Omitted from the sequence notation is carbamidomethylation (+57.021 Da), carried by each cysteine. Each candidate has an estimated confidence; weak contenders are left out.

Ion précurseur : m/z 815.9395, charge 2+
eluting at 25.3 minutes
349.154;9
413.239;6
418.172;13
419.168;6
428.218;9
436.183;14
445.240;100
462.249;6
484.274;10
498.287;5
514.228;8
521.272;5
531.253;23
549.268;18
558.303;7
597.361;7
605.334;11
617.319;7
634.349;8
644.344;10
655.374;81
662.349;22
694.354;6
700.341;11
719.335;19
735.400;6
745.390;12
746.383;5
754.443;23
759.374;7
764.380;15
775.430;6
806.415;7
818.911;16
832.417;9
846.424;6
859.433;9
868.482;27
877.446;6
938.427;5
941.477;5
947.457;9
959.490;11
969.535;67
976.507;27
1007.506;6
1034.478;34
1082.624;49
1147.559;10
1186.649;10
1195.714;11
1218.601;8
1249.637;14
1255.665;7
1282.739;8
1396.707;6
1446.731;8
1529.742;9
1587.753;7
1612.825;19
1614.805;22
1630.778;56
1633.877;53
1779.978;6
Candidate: SNFSLLTNVPIPSNK
Estimated probability: 99%
Could also be: none close
Modified residues: none; Elemental formula: C73H119N19O23; Monoisotopic mass: 1629.8726 Da; Explained intensity: 55%; Bonds covered: 8 of 14; Protein match: 3',5'-cyclic-AMP phosphodiesterase 4A (Pde4a, O89084); Residues: 188-202; Species: Mus musculus
Matched peaks:
b3: 349.154
b4-H2O: 418.172
y4-NH3: 428.218
b4: 436.183
y4: 445.240
a5: 521.272
b5-H2O: 531.253
b5: 549.268
b6-H2O: 644.344
y6: 655.374
b6: 662.349
b7-H2O: 745.390
b7-NH3: 746.383
y7: 754.443
b8-H2O: 859.433
y8: 868.482
b8: 877.446
b9-NH3: 959.490
y9: 969.535
b9: 976.507
y10: 1082.624
b11: 1186.649
y11: 1195.714
y12: 1282.739

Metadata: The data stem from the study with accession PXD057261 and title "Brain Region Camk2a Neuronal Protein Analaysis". The sample was obtained from Mus musculus. Camk2a+ excitatory neurons in mice were labelled in vivo with a cell-type-specific BONCAT tool (mutant PheRS expressed under Camk2a-Cre), brain regions were dissected, and labelled nascent proteins were enriched and analysed by LC-MS. These runs compare cortex from a BONCAT transgenic mouse with a wild-type background control to identify labelled neuronal proteins. Sample details: extract: BONCAT-labelled protein enrichment (DBCO beads). Proteins were digested with trypsin. The instrument in this experiment was timsTOF Pro.